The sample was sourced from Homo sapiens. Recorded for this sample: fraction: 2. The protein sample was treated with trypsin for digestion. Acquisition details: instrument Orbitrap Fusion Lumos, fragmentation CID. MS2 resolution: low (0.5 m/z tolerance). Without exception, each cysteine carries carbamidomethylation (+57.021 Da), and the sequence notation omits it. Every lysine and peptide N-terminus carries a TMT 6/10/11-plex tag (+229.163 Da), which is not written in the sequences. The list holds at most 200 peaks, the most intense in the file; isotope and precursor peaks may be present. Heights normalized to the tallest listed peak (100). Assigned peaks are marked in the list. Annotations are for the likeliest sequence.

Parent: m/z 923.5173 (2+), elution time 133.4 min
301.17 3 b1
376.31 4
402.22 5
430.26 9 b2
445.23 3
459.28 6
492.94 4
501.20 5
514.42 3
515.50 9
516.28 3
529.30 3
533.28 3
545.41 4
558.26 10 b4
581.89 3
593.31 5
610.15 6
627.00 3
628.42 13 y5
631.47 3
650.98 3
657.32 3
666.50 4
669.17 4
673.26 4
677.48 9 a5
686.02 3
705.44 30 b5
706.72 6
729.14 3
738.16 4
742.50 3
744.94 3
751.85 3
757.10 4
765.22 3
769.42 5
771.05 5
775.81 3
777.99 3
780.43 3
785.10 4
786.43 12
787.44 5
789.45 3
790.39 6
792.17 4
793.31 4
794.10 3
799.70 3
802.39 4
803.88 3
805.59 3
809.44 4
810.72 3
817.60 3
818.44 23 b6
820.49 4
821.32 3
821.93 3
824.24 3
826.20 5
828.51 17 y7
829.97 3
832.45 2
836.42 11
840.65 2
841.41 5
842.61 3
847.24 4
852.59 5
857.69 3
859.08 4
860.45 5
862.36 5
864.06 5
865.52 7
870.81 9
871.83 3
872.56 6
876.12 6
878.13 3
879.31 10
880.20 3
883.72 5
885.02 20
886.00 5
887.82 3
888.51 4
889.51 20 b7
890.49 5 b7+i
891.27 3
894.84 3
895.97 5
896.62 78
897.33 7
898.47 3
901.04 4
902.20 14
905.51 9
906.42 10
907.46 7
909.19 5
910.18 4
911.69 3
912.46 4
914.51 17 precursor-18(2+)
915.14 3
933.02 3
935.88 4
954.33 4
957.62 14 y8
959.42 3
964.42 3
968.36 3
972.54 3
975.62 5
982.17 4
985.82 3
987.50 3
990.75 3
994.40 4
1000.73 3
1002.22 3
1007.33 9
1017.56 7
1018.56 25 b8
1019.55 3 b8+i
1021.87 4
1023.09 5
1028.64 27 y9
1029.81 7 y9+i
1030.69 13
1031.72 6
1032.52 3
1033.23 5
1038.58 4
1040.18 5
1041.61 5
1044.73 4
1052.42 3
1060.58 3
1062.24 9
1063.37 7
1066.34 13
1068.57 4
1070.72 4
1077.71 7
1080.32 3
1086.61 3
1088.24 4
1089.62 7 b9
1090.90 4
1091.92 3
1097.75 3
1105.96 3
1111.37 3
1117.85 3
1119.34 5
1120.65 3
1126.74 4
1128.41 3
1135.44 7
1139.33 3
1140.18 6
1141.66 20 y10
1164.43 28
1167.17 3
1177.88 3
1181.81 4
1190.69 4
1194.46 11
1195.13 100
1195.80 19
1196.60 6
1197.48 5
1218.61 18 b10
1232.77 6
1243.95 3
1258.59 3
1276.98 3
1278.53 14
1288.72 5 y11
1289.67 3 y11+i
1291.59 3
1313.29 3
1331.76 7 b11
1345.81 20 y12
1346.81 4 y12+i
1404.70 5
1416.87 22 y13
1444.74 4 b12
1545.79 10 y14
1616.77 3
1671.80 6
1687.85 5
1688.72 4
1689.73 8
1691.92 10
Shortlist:
  AEAGFLAEAELLNLR | confident, 99%
Elemental formula: C80[13C]4H137N20[15N]O25 | Calculated monoisotopic mass: 1845.0199 Da | Error: +0.1 ppm | Intensity explained: 26% | Bonds covered: 12 of 14 | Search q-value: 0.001 | Protein match: Transketolase (TKT, P29401) | Cleavage: one end was not made by the enzyme